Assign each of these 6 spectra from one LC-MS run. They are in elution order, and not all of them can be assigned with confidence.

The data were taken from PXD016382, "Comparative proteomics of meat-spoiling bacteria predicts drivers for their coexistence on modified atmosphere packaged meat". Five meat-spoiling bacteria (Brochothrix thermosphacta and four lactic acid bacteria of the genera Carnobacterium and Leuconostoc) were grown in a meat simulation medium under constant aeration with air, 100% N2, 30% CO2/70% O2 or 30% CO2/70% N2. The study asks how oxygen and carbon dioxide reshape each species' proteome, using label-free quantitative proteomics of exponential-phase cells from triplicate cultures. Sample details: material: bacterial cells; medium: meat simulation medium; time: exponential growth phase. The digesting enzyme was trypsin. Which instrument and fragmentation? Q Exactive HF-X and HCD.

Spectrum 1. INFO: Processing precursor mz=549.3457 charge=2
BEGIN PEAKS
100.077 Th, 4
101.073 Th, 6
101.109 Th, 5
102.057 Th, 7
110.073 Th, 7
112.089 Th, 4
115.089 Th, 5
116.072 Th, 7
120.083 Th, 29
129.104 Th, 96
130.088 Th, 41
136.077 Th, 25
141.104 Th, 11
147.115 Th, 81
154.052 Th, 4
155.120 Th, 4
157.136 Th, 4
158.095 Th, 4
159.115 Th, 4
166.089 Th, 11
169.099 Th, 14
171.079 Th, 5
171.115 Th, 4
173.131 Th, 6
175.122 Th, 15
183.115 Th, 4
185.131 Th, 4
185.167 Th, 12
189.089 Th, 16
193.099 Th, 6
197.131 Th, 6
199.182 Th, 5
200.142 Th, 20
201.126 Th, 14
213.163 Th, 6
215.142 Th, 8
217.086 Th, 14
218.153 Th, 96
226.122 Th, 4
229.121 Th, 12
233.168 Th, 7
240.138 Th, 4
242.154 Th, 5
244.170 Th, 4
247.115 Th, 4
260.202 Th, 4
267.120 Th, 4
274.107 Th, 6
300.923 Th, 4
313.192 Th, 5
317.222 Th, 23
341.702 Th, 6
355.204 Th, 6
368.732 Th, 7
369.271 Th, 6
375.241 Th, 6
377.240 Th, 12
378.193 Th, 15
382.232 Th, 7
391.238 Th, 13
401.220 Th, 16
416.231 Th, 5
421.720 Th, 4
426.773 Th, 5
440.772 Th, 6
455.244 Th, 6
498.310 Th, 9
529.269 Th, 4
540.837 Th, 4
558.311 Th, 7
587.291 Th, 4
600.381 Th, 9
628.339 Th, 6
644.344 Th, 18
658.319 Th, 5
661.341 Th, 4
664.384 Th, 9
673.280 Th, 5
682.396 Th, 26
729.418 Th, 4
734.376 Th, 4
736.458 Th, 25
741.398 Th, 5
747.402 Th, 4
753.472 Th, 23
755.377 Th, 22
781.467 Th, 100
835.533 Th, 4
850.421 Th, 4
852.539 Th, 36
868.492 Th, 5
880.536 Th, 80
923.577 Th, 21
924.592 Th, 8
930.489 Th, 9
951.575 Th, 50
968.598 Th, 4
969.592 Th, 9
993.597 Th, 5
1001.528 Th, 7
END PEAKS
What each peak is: y1 at 147.115; y2 at 218.153; y3 at 317.222; y6 at 600.381; y7 at 729.418; b2 at 213.163; b4 at 498.310; b6 at 682.396; b6++ at 341.702; b7 at 781.467; b7++ at 391.238; b8 at 880.536; b8++ at 440.772; b9 at 951.575; y1-H2O at 129.104; y1-NH3 at 130.088; y2-H2O at 200.142; y2-NH3 at 201.126; y8-NH3 at 868.492; b6-H2O at 664.384; b7-H2O++ at 382.232; a2 at 185.167; a7 at 753.472; a8 at 852.539; a9 at 923.577; parent-NH3++ at 540.837; internal VA at 171.115; imm(K) at 101.109; imm(E) at 102.057; imm(R-NH3) at 112.089
Plausible peptides:
1. VLREPSVVAK (very high)

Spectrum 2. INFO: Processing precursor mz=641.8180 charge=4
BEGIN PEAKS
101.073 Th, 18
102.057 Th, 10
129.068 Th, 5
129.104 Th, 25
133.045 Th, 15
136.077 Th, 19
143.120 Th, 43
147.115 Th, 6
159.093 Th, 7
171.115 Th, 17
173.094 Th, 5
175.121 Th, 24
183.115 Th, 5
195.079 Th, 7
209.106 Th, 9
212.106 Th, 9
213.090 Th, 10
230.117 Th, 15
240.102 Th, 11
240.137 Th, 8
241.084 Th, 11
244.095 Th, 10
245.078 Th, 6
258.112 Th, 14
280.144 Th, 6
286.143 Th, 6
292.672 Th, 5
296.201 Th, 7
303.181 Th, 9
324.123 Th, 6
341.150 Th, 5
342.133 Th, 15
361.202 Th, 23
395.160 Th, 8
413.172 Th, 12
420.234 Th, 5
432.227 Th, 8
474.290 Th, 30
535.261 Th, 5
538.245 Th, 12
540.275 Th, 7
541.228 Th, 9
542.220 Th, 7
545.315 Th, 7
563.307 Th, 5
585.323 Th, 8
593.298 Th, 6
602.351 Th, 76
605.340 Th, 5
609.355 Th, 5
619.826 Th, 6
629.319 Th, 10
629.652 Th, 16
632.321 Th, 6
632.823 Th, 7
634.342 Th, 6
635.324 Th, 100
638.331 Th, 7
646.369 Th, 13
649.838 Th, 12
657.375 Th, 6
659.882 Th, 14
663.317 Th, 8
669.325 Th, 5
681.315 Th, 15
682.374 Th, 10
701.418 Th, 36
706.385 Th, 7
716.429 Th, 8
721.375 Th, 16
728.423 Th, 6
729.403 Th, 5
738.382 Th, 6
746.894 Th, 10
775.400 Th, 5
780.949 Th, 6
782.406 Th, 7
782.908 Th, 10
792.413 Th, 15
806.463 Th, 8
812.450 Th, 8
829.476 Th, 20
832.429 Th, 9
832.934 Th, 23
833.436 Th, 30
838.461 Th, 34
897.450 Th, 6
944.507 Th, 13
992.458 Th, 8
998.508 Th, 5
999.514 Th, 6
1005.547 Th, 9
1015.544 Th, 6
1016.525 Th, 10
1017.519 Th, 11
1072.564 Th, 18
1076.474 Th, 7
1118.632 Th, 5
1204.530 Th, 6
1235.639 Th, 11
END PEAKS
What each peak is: y1 at 175.121; y2 at 303.181; y3 at 432.227; y4 at 545.315; y5 at 646.369; y6 at 775.400; y7 at 832.429; y8 at 992.458; b2 at 209.106; b3 at 280.144; b11++ at 593.298; b12++ at 649.838; b13++ at 706.385; y11-NH3++ at 681.315; imm(Q) at 101.073; imm(E) at 102.057; imm(C(cam)) at 133.045; y7 M+1 at 833.436
Plausible peptides:
1. AHAIFKN[+0.9840]GM[+15.9949]TPIIC[+57.0215]C[+57.0215]GETLEQR isolated at M+1 (high)

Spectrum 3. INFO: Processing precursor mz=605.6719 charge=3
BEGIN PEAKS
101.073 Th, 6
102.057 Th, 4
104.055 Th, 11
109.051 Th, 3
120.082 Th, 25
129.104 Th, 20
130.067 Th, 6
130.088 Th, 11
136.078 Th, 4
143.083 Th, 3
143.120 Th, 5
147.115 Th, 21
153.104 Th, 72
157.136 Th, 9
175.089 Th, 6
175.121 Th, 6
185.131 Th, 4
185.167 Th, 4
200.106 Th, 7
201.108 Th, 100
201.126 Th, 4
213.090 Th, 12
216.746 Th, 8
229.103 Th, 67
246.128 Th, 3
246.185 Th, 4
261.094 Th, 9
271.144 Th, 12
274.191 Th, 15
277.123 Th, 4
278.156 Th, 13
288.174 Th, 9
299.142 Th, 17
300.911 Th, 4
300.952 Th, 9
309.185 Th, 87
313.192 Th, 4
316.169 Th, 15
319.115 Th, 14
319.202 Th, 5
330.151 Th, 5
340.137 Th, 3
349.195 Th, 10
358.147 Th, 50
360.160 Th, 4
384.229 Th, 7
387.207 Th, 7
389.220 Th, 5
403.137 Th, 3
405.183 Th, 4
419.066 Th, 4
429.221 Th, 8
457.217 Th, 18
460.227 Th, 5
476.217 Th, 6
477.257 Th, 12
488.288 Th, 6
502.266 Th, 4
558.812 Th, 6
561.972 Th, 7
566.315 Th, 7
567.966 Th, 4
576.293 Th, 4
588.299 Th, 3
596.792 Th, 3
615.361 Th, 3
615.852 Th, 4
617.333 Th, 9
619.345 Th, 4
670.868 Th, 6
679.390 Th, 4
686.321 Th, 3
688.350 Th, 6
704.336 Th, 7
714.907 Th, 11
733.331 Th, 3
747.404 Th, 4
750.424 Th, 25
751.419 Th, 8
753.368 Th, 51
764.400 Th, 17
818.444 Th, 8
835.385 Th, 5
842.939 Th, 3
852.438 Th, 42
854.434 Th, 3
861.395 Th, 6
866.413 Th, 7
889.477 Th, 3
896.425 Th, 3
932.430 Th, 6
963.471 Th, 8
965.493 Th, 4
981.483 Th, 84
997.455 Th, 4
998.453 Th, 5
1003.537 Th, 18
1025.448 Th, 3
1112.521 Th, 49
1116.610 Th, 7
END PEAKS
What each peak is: y1 at 147.115; y3 at 319.202; y5++ at 246.128; y6 at 619.345; y7 at 747.404; y8 at 818.444; y9 at 889.477; y10 at 1003.537; y10++ at 502.266; y11 at 1116.610; y11++ at 558.812; y12++ at 615.361; y13++ at 679.390; y14++ at 714.907; y15++ at 750.424; b2 at 316.169; b3 at 387.207; y1-H2O at 129.104; y1-NH3 at 130.088; y2-NH3 at 201.126; y13-NH3++ at 670.868; y16-NH3++ at 842.939; a2 at 288.174; imm(Q) at 101.073
Plausible peptides:
1. LW[+15.9949]AAQLINAAQKGDTAK (low)

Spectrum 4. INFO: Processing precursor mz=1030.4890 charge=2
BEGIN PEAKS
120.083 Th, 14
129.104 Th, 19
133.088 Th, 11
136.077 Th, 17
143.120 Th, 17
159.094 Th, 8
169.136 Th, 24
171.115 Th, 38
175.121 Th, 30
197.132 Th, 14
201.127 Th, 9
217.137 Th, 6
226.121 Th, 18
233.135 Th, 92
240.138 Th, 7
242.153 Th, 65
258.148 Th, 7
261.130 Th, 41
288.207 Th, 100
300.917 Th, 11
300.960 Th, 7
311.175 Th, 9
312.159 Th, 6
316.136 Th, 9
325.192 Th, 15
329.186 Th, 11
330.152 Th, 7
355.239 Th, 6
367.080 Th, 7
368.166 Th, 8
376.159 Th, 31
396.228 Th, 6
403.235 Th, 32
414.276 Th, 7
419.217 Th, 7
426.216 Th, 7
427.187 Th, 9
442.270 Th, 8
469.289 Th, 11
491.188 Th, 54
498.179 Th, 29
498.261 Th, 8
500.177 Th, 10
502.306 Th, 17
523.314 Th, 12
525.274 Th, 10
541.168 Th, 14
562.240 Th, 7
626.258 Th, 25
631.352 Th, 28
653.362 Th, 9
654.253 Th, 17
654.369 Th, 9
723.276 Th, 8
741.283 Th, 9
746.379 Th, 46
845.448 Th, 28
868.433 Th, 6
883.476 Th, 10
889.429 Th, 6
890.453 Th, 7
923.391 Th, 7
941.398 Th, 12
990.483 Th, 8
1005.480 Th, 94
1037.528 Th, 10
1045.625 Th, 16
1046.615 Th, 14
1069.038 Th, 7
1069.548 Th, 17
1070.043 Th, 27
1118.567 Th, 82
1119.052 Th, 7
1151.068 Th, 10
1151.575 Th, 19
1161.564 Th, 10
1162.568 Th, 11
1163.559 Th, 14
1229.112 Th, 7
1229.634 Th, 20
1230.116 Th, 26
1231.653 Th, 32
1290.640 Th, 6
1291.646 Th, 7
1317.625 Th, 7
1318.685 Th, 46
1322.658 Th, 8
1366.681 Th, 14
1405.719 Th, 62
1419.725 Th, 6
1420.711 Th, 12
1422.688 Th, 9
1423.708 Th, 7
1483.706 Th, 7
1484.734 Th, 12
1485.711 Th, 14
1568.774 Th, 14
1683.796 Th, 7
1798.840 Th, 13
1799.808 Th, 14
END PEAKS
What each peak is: y1 at 175.121; y2 at 288.207; y3 at 403.235; y4 at 502.306; y5 at 631.352; y6 at 746.379; y7 at 845.448; y8 at 1005.480; y9 at 1118.567; y10 at 1231.653; y11 at 1318.685; y12 at 1405.719; y13 at 1568.774; y15 at 1798.840; b2 at 261.130; b3 at 376.159; b4 at 491.188; b5 at 654.253; b6 at 741.283; b8 at 941.398; b2-CH4SO at 197.132; b3-CH4SO at 312.159; b4-CH4SO at 427.187; b6-H2O at 723.276; b8-H2O at 923.391; a2 at 233.135; a5 at 626.258; internal SL at 201.127; imm(Y) at 136.077
Plausible peptides:
1. M[+15.9949]IDDYSSLLC[+57.0215]VDEVDIR isolated at M+1 (very high)

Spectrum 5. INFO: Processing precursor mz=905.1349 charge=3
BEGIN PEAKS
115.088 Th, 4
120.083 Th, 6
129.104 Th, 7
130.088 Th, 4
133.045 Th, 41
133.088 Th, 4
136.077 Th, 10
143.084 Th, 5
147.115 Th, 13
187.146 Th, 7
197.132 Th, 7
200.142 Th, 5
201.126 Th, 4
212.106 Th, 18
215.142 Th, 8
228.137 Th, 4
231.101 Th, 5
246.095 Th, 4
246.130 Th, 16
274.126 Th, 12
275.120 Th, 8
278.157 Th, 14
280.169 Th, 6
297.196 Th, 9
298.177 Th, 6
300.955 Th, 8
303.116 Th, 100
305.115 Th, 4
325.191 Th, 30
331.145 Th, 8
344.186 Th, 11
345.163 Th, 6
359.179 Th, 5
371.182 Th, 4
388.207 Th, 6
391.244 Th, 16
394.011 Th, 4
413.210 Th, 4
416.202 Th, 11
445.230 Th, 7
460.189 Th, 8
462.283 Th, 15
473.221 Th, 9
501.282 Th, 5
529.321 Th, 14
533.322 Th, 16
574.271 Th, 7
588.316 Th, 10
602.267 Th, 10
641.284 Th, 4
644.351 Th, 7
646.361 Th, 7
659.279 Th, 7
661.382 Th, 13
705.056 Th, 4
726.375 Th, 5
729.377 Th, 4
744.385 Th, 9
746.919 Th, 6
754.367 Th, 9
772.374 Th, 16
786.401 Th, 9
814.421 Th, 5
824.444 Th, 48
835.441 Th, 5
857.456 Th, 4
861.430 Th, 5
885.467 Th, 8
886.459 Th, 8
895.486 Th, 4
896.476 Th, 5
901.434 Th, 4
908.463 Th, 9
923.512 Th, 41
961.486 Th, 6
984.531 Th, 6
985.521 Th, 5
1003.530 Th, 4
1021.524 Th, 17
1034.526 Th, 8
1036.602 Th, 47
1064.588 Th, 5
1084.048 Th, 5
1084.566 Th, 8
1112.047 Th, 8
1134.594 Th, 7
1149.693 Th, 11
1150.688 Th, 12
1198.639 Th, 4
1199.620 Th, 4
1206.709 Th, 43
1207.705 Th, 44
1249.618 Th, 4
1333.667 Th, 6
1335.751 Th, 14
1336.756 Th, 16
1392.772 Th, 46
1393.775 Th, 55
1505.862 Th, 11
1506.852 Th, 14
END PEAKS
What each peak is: y1 at 147.115; y4 at 529.321; y5 at 644.351; y8 at 961.486; y12 at 1333.667; y18++ at 1034.526; y19++ at 1084.048; y20++ at 1134.594; y22++ at 1249.618; b2 at 215.142; b4 at 445.230; y1-H2O at 129.104; y1-NH3 at 130.088; y7-H2O at 886.459; b2-H2O at 197.132; b3-H2O at 298.177; b11-H2O at 1198.639; a2 at 187.146; imm(Y) at 136.077
Plausible peptides:
1. LTTETVETDLIYAGMIGM[+15.9949]IDPERK isolated at M+1 (moderate)

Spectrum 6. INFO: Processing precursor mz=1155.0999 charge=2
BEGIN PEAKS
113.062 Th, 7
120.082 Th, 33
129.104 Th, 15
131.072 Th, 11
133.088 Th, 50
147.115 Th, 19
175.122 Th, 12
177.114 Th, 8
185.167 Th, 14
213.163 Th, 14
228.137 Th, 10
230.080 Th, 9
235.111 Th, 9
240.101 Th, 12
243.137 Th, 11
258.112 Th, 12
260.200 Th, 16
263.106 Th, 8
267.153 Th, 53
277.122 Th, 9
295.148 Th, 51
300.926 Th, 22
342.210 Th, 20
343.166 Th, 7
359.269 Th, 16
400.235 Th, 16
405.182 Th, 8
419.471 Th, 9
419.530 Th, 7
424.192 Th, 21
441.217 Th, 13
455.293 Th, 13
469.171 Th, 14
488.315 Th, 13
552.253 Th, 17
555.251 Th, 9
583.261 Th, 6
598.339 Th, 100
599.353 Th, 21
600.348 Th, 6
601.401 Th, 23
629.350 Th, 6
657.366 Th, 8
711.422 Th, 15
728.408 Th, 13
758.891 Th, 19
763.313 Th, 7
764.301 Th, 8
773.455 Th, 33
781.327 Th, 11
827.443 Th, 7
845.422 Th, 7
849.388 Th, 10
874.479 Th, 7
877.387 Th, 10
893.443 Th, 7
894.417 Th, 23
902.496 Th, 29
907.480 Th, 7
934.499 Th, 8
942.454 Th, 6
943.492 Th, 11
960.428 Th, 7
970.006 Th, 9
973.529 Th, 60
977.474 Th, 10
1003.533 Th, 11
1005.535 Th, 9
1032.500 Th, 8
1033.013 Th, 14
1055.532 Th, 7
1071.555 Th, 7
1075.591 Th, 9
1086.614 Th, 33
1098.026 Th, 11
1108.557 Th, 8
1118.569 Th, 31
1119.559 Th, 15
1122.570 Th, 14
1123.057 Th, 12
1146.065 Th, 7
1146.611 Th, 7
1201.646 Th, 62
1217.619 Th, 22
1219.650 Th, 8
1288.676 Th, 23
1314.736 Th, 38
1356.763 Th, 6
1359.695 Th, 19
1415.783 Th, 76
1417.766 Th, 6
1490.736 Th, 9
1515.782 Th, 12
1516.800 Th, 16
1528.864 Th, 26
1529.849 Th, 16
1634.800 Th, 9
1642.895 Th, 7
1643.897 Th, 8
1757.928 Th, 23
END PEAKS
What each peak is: y1 at 147.115; y2 at 260.200; y3 at 359.269; y4 at 488.315; y5 at 601.401; y7 at 773.455; y8 at 902.496; y9 at 973.529; y10 at 1086.614; y11 at 1201.646; y12 at 1314.736; y13 at 1415.783; y14 at 1528.864; y15 at 1643.897; y16 at 1757.928; b2 at 295.148; b3 at 424.192; b4 at 552.253; b6 at 781.327; b7 at 894.417; b9 at 1108.557; y1-H2O at 129.104; y17-H2O++ at 934.499; b6-H2O at 763.313; b6-NH3 at 764.301; b7-NH3 at 877.387; a2 at 267.153; internal VI-CO at 185.167; internal VI at 213.163; internal NN[+0.9840] at 230.080; internal EQ-H2O at 240.101; internal LE at 243.137; internal EQ at 258.112; internal FE at 277.122; internal NN[+0.9840]I at 343.166; internal FEQ at 405.182; internal LEVI at 455.293; imm(F) at 120.082
Plausible peptides:
1. FFEQNN[+0.9840]ITLDIAEGDLEVIK (low)
2. FFEQN[+0.9840]NITLDIAEGDLEVIK (very low)
The fragments leave the site open.